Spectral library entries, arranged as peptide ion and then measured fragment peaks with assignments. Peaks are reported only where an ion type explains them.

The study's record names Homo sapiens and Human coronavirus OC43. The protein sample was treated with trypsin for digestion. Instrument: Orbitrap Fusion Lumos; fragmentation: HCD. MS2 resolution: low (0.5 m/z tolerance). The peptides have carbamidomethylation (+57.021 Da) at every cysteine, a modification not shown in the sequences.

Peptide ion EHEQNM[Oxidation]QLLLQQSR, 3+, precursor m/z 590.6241
MZ 913.18 INT 27 <b7>;
MZ 857.43 INT 22 <y7>;
MZ 798.36 INT 53 <b13^2>;
MZ 745.44 INT 28 <y6 M+1>;
MZ 744.39 INT 100 <y6>;
MZ 727.33 INT 77 <y6-NH3>;
MZ 638.09 INT 22 <b5>;
MZ 632.20 INT 32 <y5 M+1>;
MZ 631.26 INT 89 <y5>;
MZ 518.36 INT 57 <y4>;
MZ 457.22 INT 31 <b7^2>;
MZ 393.43 INT 53 <b6^2>;
MZ 175.11 INT 89 <y1>
Estimated confidence: 99%

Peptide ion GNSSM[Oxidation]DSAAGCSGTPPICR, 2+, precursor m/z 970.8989
MZ 1449.56 INT 6 <y14 M+1>;
MZ 1448.65 INT 11 <y14>;
MZ 1334.72 INT 4 <y13 M+1>;
MZ 1333.64 INT 12 <y13>;
MZ 1299.35 INT 3 <b14>;
MZ 1247.70 INT 5 <y12 M+1>;
MZ 1246.59 INT 17 <y12>;
MZ 1176.59 INT 11 <y11 M+1>;
MZ 1175.51 INT 32 <y11>;
MZ 1157.42 INT 2 <y11-H2O>;
MZ 1105.60 INT 10 <y10 M+1>;
MZ 1104.48 INT 42 <y10>;
MZ 1048.47 INT 2 <y9 M+1>;
MZ 1047.36 INT 10 <y9>;
MZ 888.45 INT 2 <y8 M+1>;
MZ 887.41 INT 14 <y8>;
MZ 837.26 INT 2 <b9>;
MZ 820.26 INT 3 <b9-NH3>;
MZ 819.31 INT 3 <b9-H2O>;
MZ 800.29 INT 10 <y7>;
MZ 766.24 INT 3 <b8>;
MZ 749.13 INT 3 <b8-NH3>;
MZ 748.12 INT 2 <b8-H2O>;
MZ 743.32 INT 5 <y6>;
MZ 678.13 INT 2 <b7-NH3>;
MZ 677.14 INT 2 <b7-H2O>;
MZ 642.42 INT 100 <y5>;
MZ 625.22 INT 6 <y5-NH3>;
MZ 608.06 INT 3 <b6>;
MZ 545.19 INT 9 <y4>;
MZ 335.17 INT 10 <y2>;
MZ 175.15 INT 5 <y1>
Estimated confidence: 99%